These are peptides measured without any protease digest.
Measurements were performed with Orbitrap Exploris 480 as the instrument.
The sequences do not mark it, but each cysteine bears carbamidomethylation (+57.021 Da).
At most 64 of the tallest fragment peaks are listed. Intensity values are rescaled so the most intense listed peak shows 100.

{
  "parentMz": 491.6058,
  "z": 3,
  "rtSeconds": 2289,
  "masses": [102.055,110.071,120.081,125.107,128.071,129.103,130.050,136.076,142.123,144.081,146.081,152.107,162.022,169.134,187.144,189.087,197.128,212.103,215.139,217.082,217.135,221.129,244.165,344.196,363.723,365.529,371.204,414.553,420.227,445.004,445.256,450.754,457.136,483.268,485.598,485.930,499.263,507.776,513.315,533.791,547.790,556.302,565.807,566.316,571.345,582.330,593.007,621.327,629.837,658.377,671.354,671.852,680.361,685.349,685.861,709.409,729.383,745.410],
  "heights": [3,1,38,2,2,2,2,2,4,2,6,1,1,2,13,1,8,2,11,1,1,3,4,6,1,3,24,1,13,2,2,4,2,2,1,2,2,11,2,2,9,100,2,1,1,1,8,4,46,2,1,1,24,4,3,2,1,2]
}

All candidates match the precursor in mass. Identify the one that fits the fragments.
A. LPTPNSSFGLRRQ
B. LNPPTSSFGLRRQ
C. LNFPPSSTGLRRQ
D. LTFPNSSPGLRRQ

The peptide is LTFPNSSPGLRRQ (D). Number of matched b and y ions: 1 for A, 1 for B, 1 for C and 7 for D.

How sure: 0.99
Peaks accounted for: 120.08 is imm F, 130.05 is y(1)-NH3+, 187.14 is a(2)+, 197.13 is b(2)-H2O+, 212.10 is int(PN), 215.14 is b(2)+, 344.20 is b(3)-H2O+, 363.72 is y(6)++, 371.20 is y(10)+++, 420.23 is y(11)+++, 450.75 is y(8)++, 485.60 is precursor-H2O+++, 485.93 is precursor-NH3+++, 499.26 is y(9)-NH3++, 507.78 is y(9)++, 547.79 is y(10)-NH3++, 556.30 is y(10)++, 621.33 is y(11)-NH3++, 629.84 is y(11)++, 671.35 is y(12)-H2O++, 671.85 is y(12)-NH3++, 680.36 is y(12)++, 709.41 is y(6)-NH3+